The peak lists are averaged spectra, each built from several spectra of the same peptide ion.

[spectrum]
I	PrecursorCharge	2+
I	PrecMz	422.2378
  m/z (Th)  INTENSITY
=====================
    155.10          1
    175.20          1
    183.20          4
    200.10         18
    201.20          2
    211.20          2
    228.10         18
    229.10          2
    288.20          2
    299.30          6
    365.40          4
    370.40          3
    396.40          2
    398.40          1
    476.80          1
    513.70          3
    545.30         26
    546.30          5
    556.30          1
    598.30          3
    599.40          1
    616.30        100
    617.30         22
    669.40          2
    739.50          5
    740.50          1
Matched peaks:
288.20 → y(2)+
545.30 → y(4)+
616.30 → y(5)+
365.40 → y(6)++
228.10 → b(2)+
299.30 → b(3)+
556.30 → b(5)+
669.40 → b(6)+
598.30 → y(5)-H2O+
200.10 → a(2)+
546.30 → y(4)+ iso1
617.30 → y(5)+ iso1
Peptide matches:
- NLAEQIR	confident, 99%
Modified residues: none
Formula: C35H62N12O12
Calculated monoisotopic mass: 842.4610 Da
Bond coverage: 5 of 6
From protein: Divalent metal cation transporter MntH (mntH, P0A769)
Residues: 80-86
Organism: Escherichia coli
Residues whose order the peaks leave open: E4-Q5

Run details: Sample organism: Escherichia coli. Fragmentation type: CID. The fragment scans are low resolution (about ±0.5 m/z).